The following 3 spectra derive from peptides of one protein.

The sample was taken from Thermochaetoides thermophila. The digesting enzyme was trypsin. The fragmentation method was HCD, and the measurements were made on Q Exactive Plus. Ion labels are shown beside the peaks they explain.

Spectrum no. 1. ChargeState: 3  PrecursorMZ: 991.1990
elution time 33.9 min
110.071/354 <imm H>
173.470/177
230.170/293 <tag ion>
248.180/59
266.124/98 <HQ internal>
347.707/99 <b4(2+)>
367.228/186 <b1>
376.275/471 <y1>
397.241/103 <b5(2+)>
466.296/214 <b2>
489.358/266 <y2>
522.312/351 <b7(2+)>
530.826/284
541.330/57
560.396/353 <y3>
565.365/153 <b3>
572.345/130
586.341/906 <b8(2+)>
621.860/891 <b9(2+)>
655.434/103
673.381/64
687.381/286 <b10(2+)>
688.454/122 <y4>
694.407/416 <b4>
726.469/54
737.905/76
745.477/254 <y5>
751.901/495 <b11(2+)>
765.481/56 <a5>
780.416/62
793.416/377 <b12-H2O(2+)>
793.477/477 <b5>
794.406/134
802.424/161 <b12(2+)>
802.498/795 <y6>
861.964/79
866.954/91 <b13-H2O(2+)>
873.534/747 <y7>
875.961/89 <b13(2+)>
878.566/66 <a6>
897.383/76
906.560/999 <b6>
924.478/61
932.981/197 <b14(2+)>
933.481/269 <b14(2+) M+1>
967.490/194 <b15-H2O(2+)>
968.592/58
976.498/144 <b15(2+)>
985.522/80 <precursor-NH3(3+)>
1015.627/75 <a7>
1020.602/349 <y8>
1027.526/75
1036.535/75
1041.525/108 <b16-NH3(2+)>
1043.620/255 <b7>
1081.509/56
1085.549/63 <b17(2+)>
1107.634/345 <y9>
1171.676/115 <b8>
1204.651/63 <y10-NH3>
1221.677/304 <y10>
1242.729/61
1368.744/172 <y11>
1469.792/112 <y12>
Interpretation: [+229.1629]-HVVEVLHQAMETFNSFAGGQALK[+229.1629]
Match confidence: very high

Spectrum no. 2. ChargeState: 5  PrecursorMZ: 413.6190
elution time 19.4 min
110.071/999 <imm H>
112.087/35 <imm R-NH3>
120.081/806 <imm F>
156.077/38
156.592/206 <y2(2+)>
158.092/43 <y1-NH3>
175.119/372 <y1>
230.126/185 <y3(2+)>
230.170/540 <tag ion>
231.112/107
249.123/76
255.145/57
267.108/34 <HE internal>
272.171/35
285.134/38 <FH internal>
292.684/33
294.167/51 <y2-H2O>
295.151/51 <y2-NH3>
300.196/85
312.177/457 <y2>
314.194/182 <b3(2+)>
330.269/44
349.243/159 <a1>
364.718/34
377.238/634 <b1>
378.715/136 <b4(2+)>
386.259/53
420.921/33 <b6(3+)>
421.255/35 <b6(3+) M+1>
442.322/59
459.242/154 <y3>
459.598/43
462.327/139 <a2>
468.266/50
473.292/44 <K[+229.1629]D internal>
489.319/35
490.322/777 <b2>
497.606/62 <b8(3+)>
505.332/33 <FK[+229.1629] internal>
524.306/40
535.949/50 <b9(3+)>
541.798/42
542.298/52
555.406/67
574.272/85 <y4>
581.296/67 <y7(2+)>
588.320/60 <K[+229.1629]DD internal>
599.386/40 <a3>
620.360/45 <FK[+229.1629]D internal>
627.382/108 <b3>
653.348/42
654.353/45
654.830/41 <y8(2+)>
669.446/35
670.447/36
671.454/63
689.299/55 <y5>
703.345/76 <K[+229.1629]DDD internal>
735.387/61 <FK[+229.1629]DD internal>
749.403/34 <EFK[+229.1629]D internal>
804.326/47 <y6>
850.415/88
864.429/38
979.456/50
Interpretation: [+229.1629]-FLHEFK[+229.1629]DDDFHR
Match confidence: very high

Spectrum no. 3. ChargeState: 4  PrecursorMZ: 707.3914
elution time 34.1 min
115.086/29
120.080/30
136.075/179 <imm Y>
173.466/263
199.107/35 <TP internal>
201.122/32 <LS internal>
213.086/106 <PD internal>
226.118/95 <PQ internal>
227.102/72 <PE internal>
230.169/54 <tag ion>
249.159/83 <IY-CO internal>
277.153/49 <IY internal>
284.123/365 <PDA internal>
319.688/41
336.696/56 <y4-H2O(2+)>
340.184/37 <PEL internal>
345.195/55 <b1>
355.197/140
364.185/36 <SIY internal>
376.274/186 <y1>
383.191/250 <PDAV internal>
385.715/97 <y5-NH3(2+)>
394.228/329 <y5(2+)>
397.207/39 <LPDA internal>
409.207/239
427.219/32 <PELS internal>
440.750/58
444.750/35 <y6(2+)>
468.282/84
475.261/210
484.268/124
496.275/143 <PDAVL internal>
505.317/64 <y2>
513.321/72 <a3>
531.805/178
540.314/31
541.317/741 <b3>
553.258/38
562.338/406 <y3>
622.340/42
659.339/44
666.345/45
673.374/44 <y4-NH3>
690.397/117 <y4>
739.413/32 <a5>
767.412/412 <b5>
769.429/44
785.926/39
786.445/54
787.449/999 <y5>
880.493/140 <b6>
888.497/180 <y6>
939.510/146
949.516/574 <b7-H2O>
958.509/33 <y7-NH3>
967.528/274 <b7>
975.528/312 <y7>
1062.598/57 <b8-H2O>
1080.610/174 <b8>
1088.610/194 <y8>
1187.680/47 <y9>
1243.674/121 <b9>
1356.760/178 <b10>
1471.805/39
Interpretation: [+229.1629]-DPVPELSIYLPDAVLSTPQGEK[+229.1629]
Match confidence: very high

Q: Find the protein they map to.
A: PH domain-containing protein (CTHT_0043960, G0S8Z2, Chaetomium thermophilum).

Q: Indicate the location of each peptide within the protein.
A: HVVEVLHQAMETFNSFAGGQALK (286-308), FLHEFKDDDFHR (395-406), DPVPELSIYLPDAVLSTPQGEK (408-429).

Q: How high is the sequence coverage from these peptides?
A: 57 of 550 residues, which is 10%.